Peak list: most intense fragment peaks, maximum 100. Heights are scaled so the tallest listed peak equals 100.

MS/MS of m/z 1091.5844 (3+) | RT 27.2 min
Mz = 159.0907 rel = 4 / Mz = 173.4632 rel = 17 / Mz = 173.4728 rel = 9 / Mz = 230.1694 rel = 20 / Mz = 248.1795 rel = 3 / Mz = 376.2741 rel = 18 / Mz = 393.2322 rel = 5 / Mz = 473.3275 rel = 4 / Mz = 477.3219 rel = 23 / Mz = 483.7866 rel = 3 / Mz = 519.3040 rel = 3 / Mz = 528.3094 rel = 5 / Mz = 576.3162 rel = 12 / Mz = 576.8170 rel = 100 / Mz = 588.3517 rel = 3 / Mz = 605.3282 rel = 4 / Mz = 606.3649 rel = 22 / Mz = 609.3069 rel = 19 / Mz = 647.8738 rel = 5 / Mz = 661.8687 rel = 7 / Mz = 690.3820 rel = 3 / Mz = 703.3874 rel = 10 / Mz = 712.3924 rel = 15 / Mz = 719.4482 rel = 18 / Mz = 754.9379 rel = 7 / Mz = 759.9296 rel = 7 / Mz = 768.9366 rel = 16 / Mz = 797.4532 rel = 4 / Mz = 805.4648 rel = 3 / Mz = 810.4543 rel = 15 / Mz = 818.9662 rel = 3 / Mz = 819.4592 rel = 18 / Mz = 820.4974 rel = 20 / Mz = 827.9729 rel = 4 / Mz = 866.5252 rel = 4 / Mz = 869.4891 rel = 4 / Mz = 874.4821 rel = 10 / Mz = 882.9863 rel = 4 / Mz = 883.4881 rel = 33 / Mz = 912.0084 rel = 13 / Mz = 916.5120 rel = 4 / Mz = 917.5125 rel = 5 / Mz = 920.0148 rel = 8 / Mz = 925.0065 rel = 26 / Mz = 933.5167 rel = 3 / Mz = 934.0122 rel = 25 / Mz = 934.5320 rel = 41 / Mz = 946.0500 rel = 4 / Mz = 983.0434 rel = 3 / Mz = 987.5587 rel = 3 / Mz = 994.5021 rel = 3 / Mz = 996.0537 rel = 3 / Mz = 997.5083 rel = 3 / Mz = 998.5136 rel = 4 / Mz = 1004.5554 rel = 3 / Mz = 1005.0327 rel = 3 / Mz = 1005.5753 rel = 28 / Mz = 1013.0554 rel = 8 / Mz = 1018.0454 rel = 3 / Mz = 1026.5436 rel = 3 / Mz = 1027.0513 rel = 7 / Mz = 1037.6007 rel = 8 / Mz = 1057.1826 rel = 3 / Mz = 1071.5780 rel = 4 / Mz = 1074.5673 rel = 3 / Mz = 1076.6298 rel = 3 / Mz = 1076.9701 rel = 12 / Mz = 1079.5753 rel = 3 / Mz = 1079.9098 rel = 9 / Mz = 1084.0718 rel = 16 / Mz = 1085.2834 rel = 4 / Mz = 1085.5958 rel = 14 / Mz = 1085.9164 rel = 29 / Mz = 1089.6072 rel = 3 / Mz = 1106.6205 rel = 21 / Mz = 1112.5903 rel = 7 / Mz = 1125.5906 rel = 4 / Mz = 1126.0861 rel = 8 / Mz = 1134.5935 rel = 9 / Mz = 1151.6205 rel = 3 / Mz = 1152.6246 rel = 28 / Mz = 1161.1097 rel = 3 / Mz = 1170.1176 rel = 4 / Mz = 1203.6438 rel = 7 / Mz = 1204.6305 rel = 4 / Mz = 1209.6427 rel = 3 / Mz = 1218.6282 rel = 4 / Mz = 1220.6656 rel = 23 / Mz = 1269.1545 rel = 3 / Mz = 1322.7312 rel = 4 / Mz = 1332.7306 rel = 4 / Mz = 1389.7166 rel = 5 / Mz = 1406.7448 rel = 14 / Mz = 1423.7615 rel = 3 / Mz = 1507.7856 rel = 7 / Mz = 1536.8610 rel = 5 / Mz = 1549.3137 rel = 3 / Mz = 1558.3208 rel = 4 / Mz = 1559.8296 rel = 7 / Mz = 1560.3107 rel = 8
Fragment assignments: 159.0907 = W immonium | 230.1694 = intact tag | 376.2741 = y1 | 393.2322 = b1 | 477.3219 = y2 | 483.7866 = b4++ | 519.3040 = b5++ | 576.8170 = b6++ | 588.3517 = y3-H2O | 605.3282 = b7++ | 606.3649 = y3 | 609.3069 = b3 | 661.8687 = b8++ | 703.3874 = b9-H2O++ | 712.3924 = b9++ | 719.4482 = y4 | 759.9296 = b10-H2O++ | 768.9366 = b10++ | 810.4543 = b11-H2O++ | 819.4592 = b11++ | 820.4974 = y5 | 874.4821 = b12-H2O++ | 883.4881 = b12++ | 917.5125 = y6-NH3 | 925.0065 = b13-H2O++ | 934.0122 = b13++ | 934.5320 = y6 | 987.5587 = y7-H2O | 1005.5753 = y7 | 1018.0454 = b14-H2O++ | 1027.0513 = b14++ | 1037.6007 = b5 | 1084.0718 = b15++ | 1085.5958 = precursor-H2O+++ | 1085.9164 = precursor-NH3+++ | 1106.6205 = y8 | 1125.5906 = b16-H2O++ | 1126.0861 = b16-NH3++ | 1134.5935 = b16++ | 1152.6246 = b6 | 1161.1097 = b17-H2O++ | 1170.1176 = b17++ | 1203.6438 = y9-NH3 | 1209.6427 = b7 | 1218.6282 = b18-NH3++ | 1220.6656 = y9 | 1269.1545 = b19-NH3++ | 1322.7312 = b8 | 1332.7306 = y20++ | 1389.7166 = y10-NH3 | 1406.7448 = y10 | 1507.7856 = y11 | 1536.8610 = b10
Peptide call: (tmt)-YTDK(tmt)AN(deam)GLTLTQTWNTANTLETK(tmt) [0.99]
Modifications: a TMT 6/10/11-plex tag on the N-terminus, a TMT 6/10/11-plex tag on K4, deamidation on N6 and a TMT 6/10/11-plex tag on K23
Formula: C136[13C]12H237N32[15N]3O47
Monoisotopic mass: 3271.7545 Da
Error: -7.1 ppm
Explained intensity: 76%
Backbone bonds with an ion: 21 of 22
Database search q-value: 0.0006
From protein: Mitochondrial outer membrane protein porin (CTHT_0063120, G0SEB1)
Taxon: Chaetomium thermophilum
Observed mass: 3271.731 Da
Order not shown by the fragments: T2-D3

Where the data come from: The origin of the sample is Thermochaetoides thermophila. Digestion enzyme: trypsin. Fragmentation was carried out by HCD, with Q Exactive Plus as the instrument.